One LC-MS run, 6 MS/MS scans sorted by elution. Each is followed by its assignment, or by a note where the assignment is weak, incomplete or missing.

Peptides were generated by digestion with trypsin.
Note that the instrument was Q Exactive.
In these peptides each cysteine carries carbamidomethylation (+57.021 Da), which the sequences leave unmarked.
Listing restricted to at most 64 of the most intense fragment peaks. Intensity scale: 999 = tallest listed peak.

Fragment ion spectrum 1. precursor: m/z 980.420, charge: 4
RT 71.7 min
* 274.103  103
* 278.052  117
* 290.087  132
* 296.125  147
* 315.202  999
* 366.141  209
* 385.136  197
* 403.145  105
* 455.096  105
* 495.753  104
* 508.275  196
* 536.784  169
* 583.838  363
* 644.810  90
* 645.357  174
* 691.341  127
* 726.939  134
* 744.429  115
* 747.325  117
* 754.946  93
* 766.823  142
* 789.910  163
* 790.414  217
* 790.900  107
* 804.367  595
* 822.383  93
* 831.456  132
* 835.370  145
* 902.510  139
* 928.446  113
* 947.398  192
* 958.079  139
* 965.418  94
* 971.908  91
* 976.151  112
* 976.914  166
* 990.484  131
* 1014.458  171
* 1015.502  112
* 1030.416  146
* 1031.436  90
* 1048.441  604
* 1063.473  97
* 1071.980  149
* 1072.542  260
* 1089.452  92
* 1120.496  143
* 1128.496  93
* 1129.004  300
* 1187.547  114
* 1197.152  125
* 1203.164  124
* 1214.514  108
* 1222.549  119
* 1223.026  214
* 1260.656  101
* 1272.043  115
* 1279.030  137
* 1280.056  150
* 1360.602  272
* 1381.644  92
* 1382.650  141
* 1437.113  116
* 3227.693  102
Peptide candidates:
1. DASEASKEETPSENGM(+15.99)NNGDHEVASEDGPSSVSKDPAK (60%)
2. DASEASKEETPSENGMNNGDH(+15.99)EVASEDGPSSVSKDPAK (30%)
Assigned peaks, taking the likeliest candidate:
| m/z | ion |
|---|---|
| 274.103 | b3 |
| 315.202 | y3 |
| 385.136 | b4-H2O |
| 403.145 | b4 |
| 508.275 | y10++ |
| 536.784 | y11++ |
| 645.357 | y6 |
| 744.429 | y7 |
| 766.823 | b15++ |
| 831.456 | y8 |
| 947.398 | b9 |
| 976.151 | parent-NH3++++ |
| 1030.416 | b10-H2O |
| 1048.441 | b10 |
| 1063.473 | y21++ |
| 1120.496 | y22++ |
| 1214.514 | b12-H2O |
| 1222.549 | y24++ |

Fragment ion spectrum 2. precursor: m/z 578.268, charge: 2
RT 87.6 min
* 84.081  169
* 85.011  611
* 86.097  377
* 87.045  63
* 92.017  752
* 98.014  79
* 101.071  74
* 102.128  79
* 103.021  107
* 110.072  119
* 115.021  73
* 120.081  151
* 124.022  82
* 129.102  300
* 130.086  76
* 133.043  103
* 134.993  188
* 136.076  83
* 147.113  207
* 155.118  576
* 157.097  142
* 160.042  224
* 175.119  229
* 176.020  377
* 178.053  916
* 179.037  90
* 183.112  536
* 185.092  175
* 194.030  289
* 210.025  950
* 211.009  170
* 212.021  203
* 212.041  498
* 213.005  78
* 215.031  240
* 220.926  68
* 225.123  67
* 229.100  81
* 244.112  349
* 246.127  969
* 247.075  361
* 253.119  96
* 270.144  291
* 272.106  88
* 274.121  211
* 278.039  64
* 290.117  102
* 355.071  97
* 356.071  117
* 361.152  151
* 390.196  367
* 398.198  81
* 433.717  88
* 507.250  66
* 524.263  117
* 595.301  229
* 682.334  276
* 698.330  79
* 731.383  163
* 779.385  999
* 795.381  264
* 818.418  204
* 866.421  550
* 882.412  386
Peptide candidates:
1. CISP(+15.99)SAAMFR (80%)
2. CISPSAAM(+15.99)FR (20%)
Assigned peaks, taking the likeliest candidate:
| m/z | ion |
|---|---|
| 86.097 | L/I immonium |
| 120.081 | F immonium |
| 133.043 | a1 |
| 175.119 | y1 |
| 246.127 | a2 |
| 274.121 | b2 |
| 361.152 | b3 |
| 398.198 | y7++ |
| 524.263 | y4 |
| 595.301 | y5 |
| 682.334 | y6 |
| 795.381 | y7 |
| 882.412 | y8 |

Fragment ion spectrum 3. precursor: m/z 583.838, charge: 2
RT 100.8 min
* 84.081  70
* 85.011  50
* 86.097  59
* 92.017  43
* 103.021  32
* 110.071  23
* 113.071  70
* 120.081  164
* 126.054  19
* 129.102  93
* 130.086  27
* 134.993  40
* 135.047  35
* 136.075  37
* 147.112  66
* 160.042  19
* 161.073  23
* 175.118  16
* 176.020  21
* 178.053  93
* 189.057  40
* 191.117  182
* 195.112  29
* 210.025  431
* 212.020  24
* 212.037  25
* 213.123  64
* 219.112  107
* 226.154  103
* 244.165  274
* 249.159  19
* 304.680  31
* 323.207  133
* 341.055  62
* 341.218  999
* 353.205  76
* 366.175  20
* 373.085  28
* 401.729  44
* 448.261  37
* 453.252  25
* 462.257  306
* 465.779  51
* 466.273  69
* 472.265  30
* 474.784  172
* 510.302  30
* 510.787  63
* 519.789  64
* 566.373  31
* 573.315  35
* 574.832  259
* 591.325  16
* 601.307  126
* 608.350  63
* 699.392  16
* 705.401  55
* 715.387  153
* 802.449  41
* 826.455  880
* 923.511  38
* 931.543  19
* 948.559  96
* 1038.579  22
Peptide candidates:
1. FAPREPKPPK (99%)
Chemical formula: C55H87N15O13
Calculated monoisotopic mass: 1165.6608 Da
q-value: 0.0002
Assigned peaks:
| m/z | ion |
|---|---|
| 84.081 | K-NH3 immonium |
| 120.081 | F immonium |
| 129.102 | y1-H2O |
| 130.086 | y1-NH3 |
| 147.112 | y1 |
| 191.117 | a2 |
| 195.112 | int. PP |
| 219.112 | b2 |
| 226.154 | y2-H2O |
| 244.165 | y2 |
| 323.207 | y3-H2O |
| 341.218 | y3 |
| 453.252 | b8-H2O++ |
| 462.257 | b8++ |
| 465.779 | y8-H2O++ |
| 466.273 | y8-NH3++ |
| 472.265 | b4 |
| 474.784 | y8++ |
| 510.302 | y9++ |
| 510.787 | b9++ |
| 573.315 | a5 |
| 574.832 | parent-H2O++ |
| 601.307 | b5 |
| 608.350 | int. PREPK |
| 705.401 | int. PREPKP |
| 826.455 | b7 |
| 923.511 | b8 |
| 948.559 | y8 |

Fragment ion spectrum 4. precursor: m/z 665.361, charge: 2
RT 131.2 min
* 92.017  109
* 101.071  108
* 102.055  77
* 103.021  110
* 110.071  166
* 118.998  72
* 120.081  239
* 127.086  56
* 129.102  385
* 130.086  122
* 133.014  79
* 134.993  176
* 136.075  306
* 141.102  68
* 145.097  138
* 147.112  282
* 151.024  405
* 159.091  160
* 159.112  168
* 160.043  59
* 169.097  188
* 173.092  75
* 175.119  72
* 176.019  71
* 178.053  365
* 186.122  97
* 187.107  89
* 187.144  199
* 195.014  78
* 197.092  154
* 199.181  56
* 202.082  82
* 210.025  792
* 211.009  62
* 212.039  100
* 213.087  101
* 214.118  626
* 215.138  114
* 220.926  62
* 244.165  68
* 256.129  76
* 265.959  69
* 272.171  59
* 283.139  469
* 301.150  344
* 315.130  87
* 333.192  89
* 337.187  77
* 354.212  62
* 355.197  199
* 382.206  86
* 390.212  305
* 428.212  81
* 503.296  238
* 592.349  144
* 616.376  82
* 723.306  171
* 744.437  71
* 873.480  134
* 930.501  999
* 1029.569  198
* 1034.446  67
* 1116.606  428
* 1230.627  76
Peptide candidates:
1. VNSVGEQILGWK (99%)
Chemical formula: C60H96N16O18
Calculated monoisotopic mass: 1328.7089 Da
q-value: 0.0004
Assigned peaks:
| m/z | ion |
|---|---|
| 101.071 | Q immonium |
| 102.055 | E immonium |
| 129.102 | y1-H2O |
| 130.086 | y1-NH3 |
| 147.112 | y1 |
| 159.091 | W immonium |
| 159.112 | int. SV-CO |
| 169.097 | int. SV-H2O |
| 186.122 | a2 |
| 187.107 | int. SV |
| 197.092 | b2-NH3 |
| 202.082 | int. NS |
| 214.118 | b2 |
| 283.139 | b3-H2O |
| 301.150 | b3 |
| 315.130 | int. GEQ |
| 333.192 | y2 |
| 382.206 | b4-H2O |
| 390.212 | y3 |
| 428.212 | int. GEQI |
| 503.296 | y4 |
| 616.376 | y5 |
| 744.437 | y6 |
| 873.480 | y7 |
| 930.501 | y8 |
| 1029.569 | y9 |
| 1116.606 | y10 |

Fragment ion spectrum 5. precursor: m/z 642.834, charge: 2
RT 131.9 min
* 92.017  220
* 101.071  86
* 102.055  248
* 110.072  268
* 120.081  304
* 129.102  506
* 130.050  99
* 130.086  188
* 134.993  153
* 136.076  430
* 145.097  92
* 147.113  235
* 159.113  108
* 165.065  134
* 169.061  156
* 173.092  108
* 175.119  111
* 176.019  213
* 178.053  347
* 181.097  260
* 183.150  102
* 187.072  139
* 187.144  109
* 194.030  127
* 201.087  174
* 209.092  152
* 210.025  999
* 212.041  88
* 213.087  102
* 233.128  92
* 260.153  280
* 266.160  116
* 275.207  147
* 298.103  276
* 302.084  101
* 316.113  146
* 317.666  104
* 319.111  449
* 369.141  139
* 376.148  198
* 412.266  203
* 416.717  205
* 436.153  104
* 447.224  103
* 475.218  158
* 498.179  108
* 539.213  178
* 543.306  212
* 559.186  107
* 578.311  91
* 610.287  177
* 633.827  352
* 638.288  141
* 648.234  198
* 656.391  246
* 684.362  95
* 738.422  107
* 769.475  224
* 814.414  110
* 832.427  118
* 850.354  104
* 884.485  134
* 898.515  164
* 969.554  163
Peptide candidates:
1. EGEAEILMHKK (99%)
Chemical formula: C55H93N15O18S
Calculated monoisotopic mass: 1283.6544 Da
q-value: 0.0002
Assigned peaks:
| m/z | ion |
|---|---|
| 102.055 | a1 |
| 110.072 | H immonium |
| 129.102 | y1-H2O |
| 130.086 | y1-NH3 |
| 147.113 | y1 |
| 169.061 | b2-H2O |
| 187.072 | b2 |
| 275.207 | y2 |
| 298.103 | b3-H2O |
| 316.113 | b3 |
| 369.141 | b4-H2O |
| 412.266 | y3 |
| 498.179 | b5-H2O |
| 543.306 | y4 |
| 578.311 | y10++ |
| 633.827 | parent-H2O++ |
| 656.391 | y5 |
| 769.475 | y6 |
| 898.515 | y7 |
| 969.554 | y8 |

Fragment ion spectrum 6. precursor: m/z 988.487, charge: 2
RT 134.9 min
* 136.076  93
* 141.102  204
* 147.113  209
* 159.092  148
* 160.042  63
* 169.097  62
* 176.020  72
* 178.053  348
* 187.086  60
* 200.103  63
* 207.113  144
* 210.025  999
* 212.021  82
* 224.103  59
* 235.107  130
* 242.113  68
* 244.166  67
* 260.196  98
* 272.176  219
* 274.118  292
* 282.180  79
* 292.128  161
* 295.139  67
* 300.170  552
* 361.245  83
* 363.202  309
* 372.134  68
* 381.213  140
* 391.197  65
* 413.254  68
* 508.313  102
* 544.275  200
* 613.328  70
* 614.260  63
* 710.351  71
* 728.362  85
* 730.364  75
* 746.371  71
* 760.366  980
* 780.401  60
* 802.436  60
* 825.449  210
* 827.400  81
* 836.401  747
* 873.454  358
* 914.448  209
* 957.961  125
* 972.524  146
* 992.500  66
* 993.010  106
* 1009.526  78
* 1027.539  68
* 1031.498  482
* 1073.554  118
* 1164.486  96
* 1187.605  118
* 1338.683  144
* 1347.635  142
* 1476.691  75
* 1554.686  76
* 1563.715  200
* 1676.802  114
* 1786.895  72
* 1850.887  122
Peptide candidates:
1. LWLSECNTVLPNCLEK (98%)
Chemical formula: C86H138N22O27S2
Calculated monoisotopic mass: 1974.9543 Da
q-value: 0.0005
Assigned peaks:
| m/z | ion |
|---|---|
| 147.113 | y1 |
| 159.092 | W immonium |
| 272.176 | a2 |
| 300.170 | b2 |
| 372.134 | int. PNC |
| 413.254 | b3 |
| 614.260 | int. PNCLE |
| 760.366 | y6 |
| 873.454 | y7 |
| 972.524 | y8 |
| 1073.554 | y9 |
| 1187.605 | y10 |
| 1347.635 | y11 |
| 1476.691 | y12 |
| 1563.715 | y13 |
| 1676.802 | y14 |